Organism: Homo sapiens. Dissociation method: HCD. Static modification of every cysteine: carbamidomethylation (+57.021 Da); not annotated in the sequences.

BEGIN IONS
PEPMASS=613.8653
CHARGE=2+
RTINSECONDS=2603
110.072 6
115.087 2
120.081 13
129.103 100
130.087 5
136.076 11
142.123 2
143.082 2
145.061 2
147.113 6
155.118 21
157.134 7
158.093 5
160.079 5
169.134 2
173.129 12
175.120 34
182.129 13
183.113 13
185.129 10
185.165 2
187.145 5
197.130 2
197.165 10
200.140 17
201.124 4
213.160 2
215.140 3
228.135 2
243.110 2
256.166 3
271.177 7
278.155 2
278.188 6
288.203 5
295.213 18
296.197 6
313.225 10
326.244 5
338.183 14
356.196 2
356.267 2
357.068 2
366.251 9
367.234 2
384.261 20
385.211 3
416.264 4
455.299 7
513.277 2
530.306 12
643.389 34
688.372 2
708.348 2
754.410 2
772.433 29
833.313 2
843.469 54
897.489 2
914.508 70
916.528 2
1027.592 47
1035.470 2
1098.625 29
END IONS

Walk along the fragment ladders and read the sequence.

The precursor has m/z 613.8653 and charge 2+, which gives a neutral mass of 1225.716 Da.

The y-ion series, read from the C-terminus, with a start of 19.018 (water plus a proton):
y1 175.120: +156.102 = R
y2 288.203: +113.083 = L/I
y3 416.264: +128.061 = Q
y4 530.306: +114.042 = N
y5 643.389: +113.083 = L/I
y6 772.433: +129.044 = E
y7 843.469: +71.036 = A
y8 914.508: +71.039 = A
y9 1027.592: +113.084 = L/I
y10 1098.625: +71.033 = A
Mass difference, last y ion to MH+: 128.10 = K

The b-ion series, read from the N-terminus, with a start of 1.007 (one proton):
b2 200.140: +199.133 = a gap that fits A + K (order open)
b3 313.225: +113.085 = L/I
b4 384.261: +71.036 = A
b5 455.299: +71.038 = A

Matched peptide: KALAAELNQLR. Calculated mass: 1225.714 Da. Caveat: nothing in these steps tells L from I.

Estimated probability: 99%
Marked peaks:
| m/z | ion |
|---|---|
| 115.087 | internal-AA-CO |
| 143.082 | internal-AA |
| 157.134 | internal-AL-CO |
| 158.093 | y1-NH3 |
| 175.120 | y1 |
| 182.129 | b2-H2O |
| 183.113 | b2-NH3 |
| 185.129 | internal-AL |
| 200.140 | b2 |
| 228.135 | internal-LN |
| 243.110 | internal-NQ |
| 256.166 | internal-ALA |
| 271.177 | y2-NH3 |
| 288.203 | y2 |
| 295.213 | b3-H2O |
| 296.197 | b3-NH3 |
| 313.225 | b3 |
| 356.196 | internal-LNQ |
| 356.267 | a4 |
| 366.251 | b4-H2O |
| 367.234 | b4-NH3 |
| 384.261 | b4 |
| 385.211 | internal-LAAE |
| 416.264 | y3 |
| 455.299 | b5 |
| 513.277 | y4-NH3 |
| 530.306 | y4 |
| 643.389 | y5 |
| 772.433 | y6 |
| 843.469 | y7 |
| 897.489 | y8-NH3 |
| 914.508 | y8 |
| 1027.592 | y9 |
| 1098.625 | y10 |